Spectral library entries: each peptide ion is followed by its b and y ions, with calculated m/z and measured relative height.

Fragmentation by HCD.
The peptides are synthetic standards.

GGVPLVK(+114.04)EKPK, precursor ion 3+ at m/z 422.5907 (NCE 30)
115.050   5 b2+
147.113   5 y1+
214.119   9 b3+
244.166   23 y2+
372.261   5 y3+
421.758   10 y6++
478.300   12 y7++
501.303   7 y4+
526.827   100 y8++
576.361   1 y9++
743.441   18 y5+
842.509   29 y6+
955.594   12 y7+

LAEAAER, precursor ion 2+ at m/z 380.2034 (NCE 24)
175.119   12 y1+
185.128   41 b2+
304.162   5 y2+
314.171   5 b3+
375.199   12 y3+
446.236   33 y4+
575.278   100 y5+
646.315   59 y6+

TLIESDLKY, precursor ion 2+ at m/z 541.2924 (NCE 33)
182.081   43 y1+
215.139   100 b2+
310.176   49 y2+
328.223   7 b3+
423.260   22 y3+
434.227   3 y7++
450.755   2 b8++
457.266   3 b4+
538.287   6 y4+
625.319   30 y5+
659.325   3 b6+
754.362   43 y6+
772.409   8 b7+
867.446   73 y7+
900.504   5 b8+
980.530   5 y8+

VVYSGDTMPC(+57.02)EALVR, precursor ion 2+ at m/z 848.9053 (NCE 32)
175.119   12 y1+
199.144   32 b2+
274.187   4 y2+
362.207   5 b3+
387.271   3 y3+
422.721   6 y7++
449.239   2 b4+
458.309   8 y4+
488.241   1 y8++
587.351   2 y5+
722.336   2 b7+
747.382   3 y6+
749.837   1 y13++
844.435   100 y7+
975.475   20 y8+
1076.523   21 y9+
1191.550   10 y10+
1248.571   25 y11+
1335.603   30 y12+
1498.667   21 y13+